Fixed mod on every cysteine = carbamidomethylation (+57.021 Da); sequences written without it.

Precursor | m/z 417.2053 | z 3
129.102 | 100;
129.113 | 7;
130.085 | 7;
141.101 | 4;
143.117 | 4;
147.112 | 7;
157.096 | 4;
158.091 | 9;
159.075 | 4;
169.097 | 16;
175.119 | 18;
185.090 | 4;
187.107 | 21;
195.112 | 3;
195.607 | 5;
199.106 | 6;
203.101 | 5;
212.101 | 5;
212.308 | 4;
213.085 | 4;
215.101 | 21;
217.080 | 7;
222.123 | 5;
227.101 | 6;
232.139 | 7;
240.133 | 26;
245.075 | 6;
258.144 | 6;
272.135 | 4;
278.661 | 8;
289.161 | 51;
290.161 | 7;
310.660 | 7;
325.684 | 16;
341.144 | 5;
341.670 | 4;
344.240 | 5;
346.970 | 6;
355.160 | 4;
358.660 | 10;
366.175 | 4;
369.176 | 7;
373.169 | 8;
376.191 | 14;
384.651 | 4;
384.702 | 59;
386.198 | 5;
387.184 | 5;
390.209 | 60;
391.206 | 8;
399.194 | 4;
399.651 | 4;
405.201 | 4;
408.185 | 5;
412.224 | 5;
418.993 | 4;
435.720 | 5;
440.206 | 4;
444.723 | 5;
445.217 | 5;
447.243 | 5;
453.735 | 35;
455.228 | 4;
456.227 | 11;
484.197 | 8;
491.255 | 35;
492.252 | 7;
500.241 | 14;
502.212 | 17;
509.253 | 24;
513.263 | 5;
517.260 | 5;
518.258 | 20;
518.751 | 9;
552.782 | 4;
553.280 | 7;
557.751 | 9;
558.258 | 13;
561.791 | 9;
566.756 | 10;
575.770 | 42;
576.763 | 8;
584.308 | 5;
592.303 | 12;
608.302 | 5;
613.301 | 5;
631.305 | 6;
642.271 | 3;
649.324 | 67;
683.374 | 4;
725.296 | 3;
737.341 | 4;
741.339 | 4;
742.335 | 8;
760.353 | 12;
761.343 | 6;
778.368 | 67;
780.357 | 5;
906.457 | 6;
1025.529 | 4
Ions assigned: y1 at 175.119, y2 at 232.139, y3 at 289.161, y4 at 390.209, y4++ at 195.607, y5 at 491.255, y6 at 592.303, y7 at 649.324, y8 at 778.368, y9 at 906.457, y9++ at 453.735, y10++ at 518.258, y11++ at 575.770, b2 at 215.101, y1-NH3 at 158.091, y3-NH3 at 272.135, y8-H2O at 760.353, y8-NH3 at 761.343, y9-H2O++ at 444.723, y9-NH3++ at 445.217, y10-H2O++ at 509.253, y11-H2O++ at 566.756, b7-H2O at 741.339, a2 at 187.107, internal-GT at 159.075, internal-TT-H2O at 185.090, internal-TT at 203.101, internal-DE-CO at 217.080, internal-EK-H2O at 240.133, internal-DE at 245.075, internal-EK at 258.144, internal-DEK-H2O at 355.160, internal-EKE-H2O at 369.176, internal-DEK at 373.169, internal-EKE at 387.184, internal-DEKE at 502.212, Imm-R at 129.113
Leading candidate: VDEKEGTTTGGR
Probability: 99%
Chemical formula: C49H84N16O22
Monoisotopic mass: 1248.5946 Da
Mass error: -0.4 ppm
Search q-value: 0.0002
Order not fixed by the main ion series: none

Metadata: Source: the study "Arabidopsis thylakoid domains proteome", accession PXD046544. Source species: Arabidopsis thaliana. The study maps the protein composition of thylakoid membrane domains (grana, grana margins or connecting domain, curvature, stroma lamellae) in Arabidopsis. Thylakoids were fractionated by digitonin solubilisation and differential centrifugation, and fractions were analysed by shotgun proteomics. The two runs here are a grana and a stroma lamellae fraction. Experimental condition: strain: Col-0; genotype: wild type; material: thylakoid stroma lamellae fraction. Cleaved with trypsin. Spectra from Q Exactive, fragmentation method HCD.